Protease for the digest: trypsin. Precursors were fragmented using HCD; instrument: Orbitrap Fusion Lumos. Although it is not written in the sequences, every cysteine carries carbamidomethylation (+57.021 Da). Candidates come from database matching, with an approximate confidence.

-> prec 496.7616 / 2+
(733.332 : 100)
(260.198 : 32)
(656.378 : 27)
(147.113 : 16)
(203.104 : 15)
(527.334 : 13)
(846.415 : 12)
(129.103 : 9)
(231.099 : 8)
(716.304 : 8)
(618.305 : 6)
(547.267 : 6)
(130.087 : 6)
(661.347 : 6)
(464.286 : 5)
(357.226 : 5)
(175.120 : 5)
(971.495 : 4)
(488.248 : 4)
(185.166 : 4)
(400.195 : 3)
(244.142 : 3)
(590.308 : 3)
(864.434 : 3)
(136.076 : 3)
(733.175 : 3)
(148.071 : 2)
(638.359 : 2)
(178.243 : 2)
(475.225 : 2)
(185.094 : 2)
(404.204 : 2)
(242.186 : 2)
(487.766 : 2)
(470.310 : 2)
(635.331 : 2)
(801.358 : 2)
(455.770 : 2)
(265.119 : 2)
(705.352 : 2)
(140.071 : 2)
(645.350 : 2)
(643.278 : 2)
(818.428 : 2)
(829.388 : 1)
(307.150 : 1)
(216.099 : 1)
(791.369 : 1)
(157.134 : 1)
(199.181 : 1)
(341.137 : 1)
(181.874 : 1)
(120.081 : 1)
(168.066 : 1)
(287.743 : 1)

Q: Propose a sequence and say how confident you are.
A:
  RENFADLK - 99%

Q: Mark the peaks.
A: 120.081 [Imm-F], 129.103 [y1-H2O], 130.087 [y1-NH3], 147.113 [y1], 242.186 [y2-H2O], 260.198 [y2], 400.195 [b3], 487.766 [parent-H2O^2], 488.248 [parent-NH3^2], 547.267 [b4], 590.308 [a5], 618.305 [b5], 716.304 [b6-NH3], 733.332 [b6], 829.388 [b7-NH3], 846.415 [b7]